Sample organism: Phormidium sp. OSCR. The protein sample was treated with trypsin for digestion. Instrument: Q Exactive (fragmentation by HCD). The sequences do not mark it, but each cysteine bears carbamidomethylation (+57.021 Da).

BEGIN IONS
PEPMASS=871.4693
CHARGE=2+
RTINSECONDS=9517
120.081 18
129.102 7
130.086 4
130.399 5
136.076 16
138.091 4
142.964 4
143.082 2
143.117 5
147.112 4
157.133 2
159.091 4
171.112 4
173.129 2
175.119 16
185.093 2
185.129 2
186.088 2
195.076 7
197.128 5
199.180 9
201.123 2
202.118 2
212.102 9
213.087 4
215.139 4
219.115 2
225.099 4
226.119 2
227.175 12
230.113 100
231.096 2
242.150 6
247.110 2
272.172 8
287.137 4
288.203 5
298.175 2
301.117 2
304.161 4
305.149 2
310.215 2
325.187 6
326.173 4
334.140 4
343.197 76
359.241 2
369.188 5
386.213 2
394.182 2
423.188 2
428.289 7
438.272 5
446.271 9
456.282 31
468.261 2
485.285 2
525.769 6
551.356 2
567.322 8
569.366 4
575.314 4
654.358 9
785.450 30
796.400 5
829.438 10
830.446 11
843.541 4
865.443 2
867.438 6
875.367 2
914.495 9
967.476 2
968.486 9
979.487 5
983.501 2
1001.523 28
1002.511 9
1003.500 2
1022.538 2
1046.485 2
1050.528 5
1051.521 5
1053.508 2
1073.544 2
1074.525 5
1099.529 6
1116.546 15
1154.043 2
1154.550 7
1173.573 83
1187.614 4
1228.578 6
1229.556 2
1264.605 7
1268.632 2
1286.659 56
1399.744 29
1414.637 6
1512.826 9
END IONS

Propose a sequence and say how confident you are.
  TQIILGDSEPIESALR: very high, 99%

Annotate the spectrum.
y1: 175.119
y2: 288.203
y3: 359.241
y4: 446.271
y5: 575.314
y7: 785.450
y8: 914.495
y9: 1001.523
y10: 1116.546
y11: 1173.573
y12: 1286.659
y13: 1399.744
y14: 1512.826
b2: 230.113
b3: 343.197
b4: 456.282
b5: 569.366
y10-NH3: 1099.529
b2-H2O: 212.102
b2-NH3: 213.087
b3-H2O: 325.187
b3-NH3: 326.173
b4-H2O: 438.272
b5-H2O: 551.356
a2: 202.118
a4: 428.289
internal LG-CO: 143.117
internal AL-CO: 157.133
internal LG: 171.112
internal AL: 185.129
internal II-CO: 199.180
internal II: 227.175
internal QI: 242.150

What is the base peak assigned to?
m/z 230.113 represents b2, namely the first 2 residues (TQ), charge 1+.

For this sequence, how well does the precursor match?
Error in ppm: -1.0 (calculated m/z 871.4702).

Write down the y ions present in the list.
y1, y2, y3, y4, y5, y7, y8, y9, y10, y11, y12, y13 and y14.